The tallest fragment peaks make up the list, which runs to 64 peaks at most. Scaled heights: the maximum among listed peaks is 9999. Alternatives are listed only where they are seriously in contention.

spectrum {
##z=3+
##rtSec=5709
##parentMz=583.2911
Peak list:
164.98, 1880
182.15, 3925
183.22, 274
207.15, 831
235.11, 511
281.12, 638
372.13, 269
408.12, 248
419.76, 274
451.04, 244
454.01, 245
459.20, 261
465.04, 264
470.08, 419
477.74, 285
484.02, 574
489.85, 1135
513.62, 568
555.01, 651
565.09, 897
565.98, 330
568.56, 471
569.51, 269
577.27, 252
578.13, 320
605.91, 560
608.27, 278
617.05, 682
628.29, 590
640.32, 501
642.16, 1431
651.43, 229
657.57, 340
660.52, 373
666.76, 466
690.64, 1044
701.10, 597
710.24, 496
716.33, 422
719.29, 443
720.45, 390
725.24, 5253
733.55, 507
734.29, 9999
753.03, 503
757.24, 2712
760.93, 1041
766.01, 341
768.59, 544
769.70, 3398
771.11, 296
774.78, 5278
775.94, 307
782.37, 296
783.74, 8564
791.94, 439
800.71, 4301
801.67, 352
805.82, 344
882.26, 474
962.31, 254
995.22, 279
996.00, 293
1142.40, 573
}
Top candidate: FSSFHFLNRFPSVY (very strong, 99%)
Modified residues: none; Elemental formula: C86H114N20O20; Mass error: -0.2 ppm; Bond coverage: 7 of 13; Measured neutral mass: 1746.851 Da
Peak annotations: y_1-NH3 (164.98) | y_1 (182.15) | a_2 (207.15) | b_2 (235.11) | y_2 (281.12) | y_10²⁺ (640.32) | b_10²⁺ (642.16) | b_11²⁺ (690.64) | b_12-H2O²⁺ or a_6 (725.24) | b_12²⁺ (734.29) | y_12²⁺ (757.24) | b_13-H2O²⁺ (774.78) | b_13²⁺ (783.74) | y_13²⁺ (800.71)

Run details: enzyme=trypsin. Instrument used: Orbitrap Fusion Lumos. Fragmentation used: HCD. Fragment masses are of low resolution, good to about 0.5 m/z.